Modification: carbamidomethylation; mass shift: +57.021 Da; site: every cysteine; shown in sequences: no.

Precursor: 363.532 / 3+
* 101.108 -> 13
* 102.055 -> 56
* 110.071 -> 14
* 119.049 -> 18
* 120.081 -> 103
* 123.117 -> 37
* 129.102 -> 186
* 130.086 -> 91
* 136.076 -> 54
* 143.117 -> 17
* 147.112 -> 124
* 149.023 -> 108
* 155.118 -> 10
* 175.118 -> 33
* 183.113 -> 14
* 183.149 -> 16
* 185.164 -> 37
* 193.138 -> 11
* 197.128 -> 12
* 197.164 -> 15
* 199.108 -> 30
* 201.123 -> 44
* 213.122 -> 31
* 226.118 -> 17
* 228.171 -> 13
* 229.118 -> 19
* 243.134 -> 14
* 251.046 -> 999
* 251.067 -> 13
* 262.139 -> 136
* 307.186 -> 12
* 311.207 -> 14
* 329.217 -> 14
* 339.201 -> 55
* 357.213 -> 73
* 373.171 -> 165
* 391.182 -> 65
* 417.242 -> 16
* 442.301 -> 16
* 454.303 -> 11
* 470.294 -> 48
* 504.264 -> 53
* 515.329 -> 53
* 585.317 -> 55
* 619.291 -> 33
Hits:
#1 KVELDLEDK - 0.99
Monoisotopic mass: 1087.5761 Da
Bond coverage: 7 of 8
Protein: Myosin-2 heavy chain (mhcA, P08799)
Position in protein: 1203-1211
Taxon: Dictyostelium discoideum
Observed mass: 1087.574 Da
Annotation:
* 101.108 -> 13 <a1>
* 102.055 -> 56 <Imm-E>
* 110.071 -> 14 <unknown>
* 119.049 -> 18 <unknown>
* 120.081 -> 103 <unknown>
* 123.117 -> 37 <unknown>
* 129.102 -> 186 <y1-H2O>
* 130.086 -> 91 <y1-NH3>
* 136.076 -> 54 <unknown>
* 143.117 -> 17 <unknown>
* 147.112 -> 124 <y1>
* 149.023 -> 108 <unknown>
* 155.118 -> 10 <unknown>
* 175.118 -> 33 <unknown>
* 183.113 -> 14 <unknown>
* 183.149 -> 16 <unknown>
* 185.164 -> 37 <unknown>
* 193.138 -> 11 <unknown>
* 197.128 -> 12 <unknown>
* 197.164 -> 15 <unknown>
* 199.108 -> 30 <unknown>
* 201.123 -> 44 <unknown>
* 213.122 -> 31 <unknown>
* 226.118 -> 17 <unknown>
* 228.171 -> 13 <b2>
* 229.118 -> 19 <unknown>
* 243.134 -> 14 <unknown>
* 251.046 -> 999 <unknown>
* 251.067 -> 13 <unknown>
* 262.139 -> 136 <y2>
* 307.186 -> 12 <unknown>
* 311.207 -> 14 <unknown>
* 329.217 -> 14 <a3>
* 339.201 -> 55 <b3-H2O>
* 357.213 -> 73 <b3>
* 373.171 -> 165 <y3-H2O>
* 391.182 -> 65 <y3>
* 417.242 -> 16 <unknown>
* 442.301 -> 16 <a4>
* 454.303 -> 11 <unknown>
* 470.294 -> 48 <b4>
* 504.264 -> 53 <y4>
* 515.329 -> 53 <unknown>
* 585.317 -> 55 <b5>
* 619.291 -> 33 <y5>

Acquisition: Organisms in this study: Dictyostelium discoideum and Salmonella enterica subsp. enterica serovar Typhimurium str. 14028S. Sample details: fraction: gel slice 2. The digest was prepared with trypsin. Precursors were fragmented using HCD; instrument: Q Exactive.